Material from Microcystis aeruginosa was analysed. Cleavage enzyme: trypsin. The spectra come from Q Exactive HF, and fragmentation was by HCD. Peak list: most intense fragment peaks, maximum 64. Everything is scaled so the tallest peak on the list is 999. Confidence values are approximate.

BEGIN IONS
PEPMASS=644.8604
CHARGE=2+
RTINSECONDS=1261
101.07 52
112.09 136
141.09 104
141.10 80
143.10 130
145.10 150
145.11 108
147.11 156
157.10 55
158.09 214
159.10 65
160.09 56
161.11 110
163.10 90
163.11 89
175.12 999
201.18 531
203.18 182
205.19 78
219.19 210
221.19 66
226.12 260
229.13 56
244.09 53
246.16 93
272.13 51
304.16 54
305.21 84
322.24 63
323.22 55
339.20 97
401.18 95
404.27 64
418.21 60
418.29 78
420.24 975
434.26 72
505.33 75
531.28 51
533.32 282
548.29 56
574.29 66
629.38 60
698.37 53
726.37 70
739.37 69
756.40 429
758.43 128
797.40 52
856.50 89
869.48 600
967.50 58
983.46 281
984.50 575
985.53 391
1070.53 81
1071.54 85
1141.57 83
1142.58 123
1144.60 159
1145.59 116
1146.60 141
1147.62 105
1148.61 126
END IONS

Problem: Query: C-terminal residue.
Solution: Arginine, i.e. R.

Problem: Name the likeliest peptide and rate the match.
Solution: [iTRAQ8plex]-DLPQINER [very strong]

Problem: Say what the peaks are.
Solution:
101.07	imm. Q
112.09	imm. R-NH3
158.09	y1-NH3
175.12	y1
304.16	y2
305.21	cleaved tag
339.20	internal-LPQ
401.18	y3-NH3
418.21	y3
420.24	b1
505.33	a2
531.28	y4
533.32	b2
739.37	y6-NH3
756.40	y6
758.43	b4
869.48	y7

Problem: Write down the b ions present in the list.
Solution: b1, b2 and b4.

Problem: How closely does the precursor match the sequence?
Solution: The error is -2.1 ppm relative to the theoretical m/z of 644.8618.